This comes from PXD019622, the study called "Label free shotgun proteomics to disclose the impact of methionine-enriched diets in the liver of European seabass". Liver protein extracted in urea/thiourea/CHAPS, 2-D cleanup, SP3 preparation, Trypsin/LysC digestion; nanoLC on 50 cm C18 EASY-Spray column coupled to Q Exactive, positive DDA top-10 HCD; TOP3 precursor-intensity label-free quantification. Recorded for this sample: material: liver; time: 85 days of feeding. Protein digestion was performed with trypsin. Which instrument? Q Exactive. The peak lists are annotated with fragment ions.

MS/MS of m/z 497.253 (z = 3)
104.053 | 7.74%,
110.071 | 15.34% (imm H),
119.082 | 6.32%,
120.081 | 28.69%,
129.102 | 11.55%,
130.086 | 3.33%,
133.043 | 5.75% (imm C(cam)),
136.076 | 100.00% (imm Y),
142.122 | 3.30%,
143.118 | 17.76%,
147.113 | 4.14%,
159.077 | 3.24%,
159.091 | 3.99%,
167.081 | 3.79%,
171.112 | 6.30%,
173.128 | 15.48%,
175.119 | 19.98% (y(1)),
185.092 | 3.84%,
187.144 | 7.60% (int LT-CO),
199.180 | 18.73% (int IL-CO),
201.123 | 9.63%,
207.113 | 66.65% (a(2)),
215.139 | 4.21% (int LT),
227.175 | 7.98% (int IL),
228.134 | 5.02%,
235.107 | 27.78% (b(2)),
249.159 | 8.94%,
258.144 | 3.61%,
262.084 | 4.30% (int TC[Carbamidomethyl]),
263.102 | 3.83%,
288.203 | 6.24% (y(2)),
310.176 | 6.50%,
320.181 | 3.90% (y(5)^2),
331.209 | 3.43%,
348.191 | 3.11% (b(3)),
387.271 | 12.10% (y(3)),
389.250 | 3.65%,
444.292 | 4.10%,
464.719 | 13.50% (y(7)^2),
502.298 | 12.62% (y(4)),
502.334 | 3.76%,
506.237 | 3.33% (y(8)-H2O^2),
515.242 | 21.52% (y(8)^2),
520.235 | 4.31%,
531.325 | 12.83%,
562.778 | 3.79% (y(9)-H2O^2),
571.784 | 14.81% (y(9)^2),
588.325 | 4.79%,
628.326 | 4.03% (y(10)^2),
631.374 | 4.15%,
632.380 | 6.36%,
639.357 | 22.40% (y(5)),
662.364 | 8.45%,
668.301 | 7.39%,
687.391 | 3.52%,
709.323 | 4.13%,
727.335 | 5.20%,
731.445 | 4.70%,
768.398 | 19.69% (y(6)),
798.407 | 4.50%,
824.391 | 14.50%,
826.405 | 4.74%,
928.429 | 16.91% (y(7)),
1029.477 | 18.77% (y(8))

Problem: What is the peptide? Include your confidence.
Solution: {"AYILTC[Carbamidomethyl]EHDVLR": "99%"}

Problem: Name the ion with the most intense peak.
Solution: m/z 136.076 is identified as imm Y, representing the immonium ion of tyrosine.